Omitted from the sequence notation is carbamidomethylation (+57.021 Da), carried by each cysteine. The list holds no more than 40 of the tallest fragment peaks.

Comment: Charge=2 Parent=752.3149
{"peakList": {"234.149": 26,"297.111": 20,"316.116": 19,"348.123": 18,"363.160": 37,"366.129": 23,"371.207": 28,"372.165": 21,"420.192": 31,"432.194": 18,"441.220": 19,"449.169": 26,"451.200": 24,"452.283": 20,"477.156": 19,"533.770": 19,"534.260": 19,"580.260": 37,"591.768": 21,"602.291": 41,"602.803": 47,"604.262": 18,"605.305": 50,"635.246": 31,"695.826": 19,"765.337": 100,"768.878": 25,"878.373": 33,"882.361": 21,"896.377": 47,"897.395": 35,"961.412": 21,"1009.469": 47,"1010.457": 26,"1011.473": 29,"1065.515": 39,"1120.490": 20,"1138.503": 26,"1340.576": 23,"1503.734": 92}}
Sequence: YDSELMCYAHSK, probability 99%
Modifications: only the fixed ones
Chemical formula: C64H94N16O22S2
Calculated monoisotopic mass: 1502.6170 Da
Precursor mass error: -1.2 ppm
Matched intensity: 40%
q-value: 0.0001
Organism: Homo sapiens
Measured neutral mass: 1502.615 Da
Interpreted peaks:
y2 234.15
b3-H2O 348.12
b3 366.13
y3 371.21
YAH internal 372.17
b4-H2O 477.16
y10-H2O++ 604.26
y5 605.31
y6 765.34
y7-H2O 878.37
y7 896.38
y8 1009.47
y9-H2O 1120.49
y9 1138.50
y11 1340.58

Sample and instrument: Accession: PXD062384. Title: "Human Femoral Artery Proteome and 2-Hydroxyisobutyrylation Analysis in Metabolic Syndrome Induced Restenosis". Sample origin: Homo sapiens. Protease: trypsin. Spectra from timsTOF Pro. Fragment m/z values are singly charged equivalents where a charge could be assigned, and as recorded otherwise.